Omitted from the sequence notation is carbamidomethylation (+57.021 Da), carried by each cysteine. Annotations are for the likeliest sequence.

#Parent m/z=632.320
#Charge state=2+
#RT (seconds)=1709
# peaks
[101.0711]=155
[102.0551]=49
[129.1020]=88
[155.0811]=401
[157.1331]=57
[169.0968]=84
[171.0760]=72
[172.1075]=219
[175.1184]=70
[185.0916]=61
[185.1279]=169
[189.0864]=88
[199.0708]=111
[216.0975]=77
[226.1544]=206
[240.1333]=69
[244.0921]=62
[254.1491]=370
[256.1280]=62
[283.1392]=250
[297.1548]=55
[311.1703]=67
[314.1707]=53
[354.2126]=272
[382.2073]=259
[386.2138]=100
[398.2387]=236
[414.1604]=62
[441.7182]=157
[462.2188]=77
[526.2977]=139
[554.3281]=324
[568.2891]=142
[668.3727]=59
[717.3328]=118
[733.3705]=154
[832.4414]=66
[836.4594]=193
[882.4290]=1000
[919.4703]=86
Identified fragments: 398.2387 -> y4, 526.2977 -> y6 +GA, 882.4290 -> y10, 441.7182 -> y10++, 568.2891 -> y13++ +PGV, 283.1392 -> b4, 382.2073 -> b5 +V, 129.1020 -> y1-H2O, 226.1544 -> y2-H2O, 101.0711 -> a2, 354.2126 -> a5, 244.0921 -> int N[Deamidated]GA, 254.1491 -> int PGV, 414.1604 -> int PSGN[Deamidated]G
Top candidate: GAPGVPSGN[Deamidated]GAPGPK
Confidence in the match: 90%
Modified residues: deamidation on N9
Formula: C54H86N16O19
Theoretical neutral mass: 1262.6255 Da
Share of listed intensity explained: 54%
Source protein: Heterogeneous nuclear ribonucleoprotein M (HNRNPM, P52272)
Location: 23-37
Measured neutral mass: 1262.625 Da
Order not shown by the fragments: G1-A2, P3-G4, P6-N9, G10-A11, P12-K15

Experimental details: The sample comes from Homo sapiens. Sample conditions: method: strong cation exchange fractionation; extract: strong cation exchange peptide fraction; fraction: SCX fraction 2. Spectra were acquired by HCD fragmentation.